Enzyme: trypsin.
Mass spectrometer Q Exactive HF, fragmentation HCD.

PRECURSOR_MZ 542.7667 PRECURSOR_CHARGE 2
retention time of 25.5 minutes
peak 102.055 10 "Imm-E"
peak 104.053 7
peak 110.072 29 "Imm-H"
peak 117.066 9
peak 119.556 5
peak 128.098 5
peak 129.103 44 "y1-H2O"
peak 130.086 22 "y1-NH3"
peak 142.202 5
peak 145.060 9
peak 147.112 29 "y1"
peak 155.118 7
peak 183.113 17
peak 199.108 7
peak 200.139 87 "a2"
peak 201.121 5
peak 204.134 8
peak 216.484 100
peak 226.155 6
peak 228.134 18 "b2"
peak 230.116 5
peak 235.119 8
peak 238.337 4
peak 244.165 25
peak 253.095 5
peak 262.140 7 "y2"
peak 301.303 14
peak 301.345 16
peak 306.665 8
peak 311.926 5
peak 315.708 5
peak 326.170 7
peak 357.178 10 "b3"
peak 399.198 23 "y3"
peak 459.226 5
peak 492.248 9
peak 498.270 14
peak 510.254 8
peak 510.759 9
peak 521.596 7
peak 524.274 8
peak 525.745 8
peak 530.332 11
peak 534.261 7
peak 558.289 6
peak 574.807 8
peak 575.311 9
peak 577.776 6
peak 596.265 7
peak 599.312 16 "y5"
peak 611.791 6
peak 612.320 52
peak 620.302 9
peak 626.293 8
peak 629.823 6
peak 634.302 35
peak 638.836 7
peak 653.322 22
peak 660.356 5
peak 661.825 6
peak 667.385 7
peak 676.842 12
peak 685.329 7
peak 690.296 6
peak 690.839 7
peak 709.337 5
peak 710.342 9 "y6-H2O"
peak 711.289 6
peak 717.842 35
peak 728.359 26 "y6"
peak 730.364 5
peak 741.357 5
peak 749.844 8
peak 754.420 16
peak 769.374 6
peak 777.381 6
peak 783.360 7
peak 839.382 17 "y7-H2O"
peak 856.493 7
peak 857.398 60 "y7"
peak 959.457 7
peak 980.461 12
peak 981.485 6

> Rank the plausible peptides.
NLEESLHDK
P(correct): 0.99
Likely interfering peptide: NRVQNPYSHGNIVK/3 at m/z 542.62, with 530.332: y5 | 612.320: b5 | 667.385: y6 | 754.420: y7